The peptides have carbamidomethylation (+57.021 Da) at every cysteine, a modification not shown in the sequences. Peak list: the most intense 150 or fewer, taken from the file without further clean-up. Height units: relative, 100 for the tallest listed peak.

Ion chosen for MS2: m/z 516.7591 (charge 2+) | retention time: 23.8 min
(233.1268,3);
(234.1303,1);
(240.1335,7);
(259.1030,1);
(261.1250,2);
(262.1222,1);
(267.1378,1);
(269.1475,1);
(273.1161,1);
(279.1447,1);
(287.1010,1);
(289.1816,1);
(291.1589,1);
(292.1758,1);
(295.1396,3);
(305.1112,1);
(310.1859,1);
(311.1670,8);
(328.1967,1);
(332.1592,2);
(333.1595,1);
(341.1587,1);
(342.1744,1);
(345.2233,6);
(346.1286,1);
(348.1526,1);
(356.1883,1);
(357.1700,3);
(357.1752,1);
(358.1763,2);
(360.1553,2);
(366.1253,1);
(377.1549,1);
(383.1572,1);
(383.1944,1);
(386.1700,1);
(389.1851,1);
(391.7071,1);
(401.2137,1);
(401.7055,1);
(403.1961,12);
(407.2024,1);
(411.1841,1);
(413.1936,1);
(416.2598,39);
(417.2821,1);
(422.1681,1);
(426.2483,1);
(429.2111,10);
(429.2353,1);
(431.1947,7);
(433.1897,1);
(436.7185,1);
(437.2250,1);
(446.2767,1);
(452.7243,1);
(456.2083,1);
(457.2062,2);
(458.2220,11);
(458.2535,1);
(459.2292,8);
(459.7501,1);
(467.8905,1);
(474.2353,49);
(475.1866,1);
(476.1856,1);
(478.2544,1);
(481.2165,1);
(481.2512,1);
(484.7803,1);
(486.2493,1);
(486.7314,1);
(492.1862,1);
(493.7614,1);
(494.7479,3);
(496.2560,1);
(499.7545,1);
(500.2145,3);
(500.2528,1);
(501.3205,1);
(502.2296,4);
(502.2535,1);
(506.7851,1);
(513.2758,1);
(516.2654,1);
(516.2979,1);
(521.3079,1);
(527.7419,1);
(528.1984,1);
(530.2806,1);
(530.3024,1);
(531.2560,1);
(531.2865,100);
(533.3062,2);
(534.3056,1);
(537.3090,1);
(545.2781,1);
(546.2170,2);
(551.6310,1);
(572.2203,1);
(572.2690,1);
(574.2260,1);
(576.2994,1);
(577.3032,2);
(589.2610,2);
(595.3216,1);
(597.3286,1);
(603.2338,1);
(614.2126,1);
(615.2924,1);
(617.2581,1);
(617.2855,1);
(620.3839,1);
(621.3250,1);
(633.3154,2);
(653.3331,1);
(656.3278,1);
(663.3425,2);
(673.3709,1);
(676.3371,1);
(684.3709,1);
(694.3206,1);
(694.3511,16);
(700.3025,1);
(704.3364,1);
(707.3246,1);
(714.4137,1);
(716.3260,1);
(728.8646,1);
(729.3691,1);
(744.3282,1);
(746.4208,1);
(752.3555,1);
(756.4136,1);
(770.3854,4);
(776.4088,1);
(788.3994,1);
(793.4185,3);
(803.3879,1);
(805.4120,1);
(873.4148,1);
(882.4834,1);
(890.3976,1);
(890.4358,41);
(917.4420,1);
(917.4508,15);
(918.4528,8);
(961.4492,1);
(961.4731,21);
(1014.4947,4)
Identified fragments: 531.2865 y5, 474.2353 a5, 890.4358 y8, 416.2598 y4, 961.4731 y9, 694.3511 y6, 431.1947 int(AN[-17.0265]VY), 345.2233 y3, 502.2296 b5, 793.4185 y7, 589.2610 a6, 360.1553 int(N[-17.0265]VY), 676.3371 y6-H2O, 617.2581 b6, 328.1967 y3-NH3, 436.7185 y8-H2O 2+, 513.2758 y5-H2O, 357.1752 int(DAGI), 873.4148 y8-NH3
Putative peptide: AAN[-17.0265]VYDAGIR (more likely than not, 75%)
Observed mass: 1031.504 Da

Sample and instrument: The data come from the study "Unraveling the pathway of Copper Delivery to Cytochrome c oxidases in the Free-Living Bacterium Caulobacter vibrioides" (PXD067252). Sample organism: Caulobacter vibrioides NA1000. The proteins were cleaved with trypsin. What were the spectra measured on? timsTOF Pro.